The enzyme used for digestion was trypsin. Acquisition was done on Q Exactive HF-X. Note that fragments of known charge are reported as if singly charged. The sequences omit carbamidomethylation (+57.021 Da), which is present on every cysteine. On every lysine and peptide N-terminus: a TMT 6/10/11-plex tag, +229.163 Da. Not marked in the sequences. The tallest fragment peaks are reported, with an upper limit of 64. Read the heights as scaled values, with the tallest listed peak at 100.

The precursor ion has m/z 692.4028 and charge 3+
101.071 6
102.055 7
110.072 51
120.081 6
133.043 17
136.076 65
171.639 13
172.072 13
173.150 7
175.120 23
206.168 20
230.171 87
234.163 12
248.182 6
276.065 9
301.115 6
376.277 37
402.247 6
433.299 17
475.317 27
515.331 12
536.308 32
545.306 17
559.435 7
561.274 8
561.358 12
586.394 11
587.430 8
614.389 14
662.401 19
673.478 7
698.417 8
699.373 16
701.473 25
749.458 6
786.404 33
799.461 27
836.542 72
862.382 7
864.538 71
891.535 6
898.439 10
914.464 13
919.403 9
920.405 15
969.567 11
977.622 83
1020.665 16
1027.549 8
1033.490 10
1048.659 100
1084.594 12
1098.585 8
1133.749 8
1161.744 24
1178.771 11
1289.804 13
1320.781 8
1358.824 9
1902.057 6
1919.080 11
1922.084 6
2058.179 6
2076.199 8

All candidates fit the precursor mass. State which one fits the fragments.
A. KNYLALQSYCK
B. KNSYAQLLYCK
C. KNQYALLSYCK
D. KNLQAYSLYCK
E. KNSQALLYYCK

A fits best. Matching the b and y ions to the spectrum gives 14 for A, 5 for B, 7 for C, 5 for D and 5 for E.

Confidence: confident
Fragment ions: 376.277 -> y1 +K; 536.308 -> y2 +C; 699.373 -> y3 +Y; 786.404 -> y4 +S; 914.464 -> y5 +Q; 1027.549 -> y6 +L; 1098.585 -> y7 +A; 587.430 -> b1 +K; 701.473 -> b2 +N; 864.538 -> b3 +Y; 977.622 -> b4 +L; 1048.659 -> b5 +A; 1161.744 -> b6 +L; 1289.804 -> b7 +Q; 1358.824 -> b8-H2O; 559.435 -> a1; 673.478 -> a2; 836.542 -> a3; 1020.665 -> a5; 1133.749 -> a6; 101.071 -> imm. Q; 133.043 -> imm. C(cam); 136.076 -> imm. Y; 230.171 -> whole tag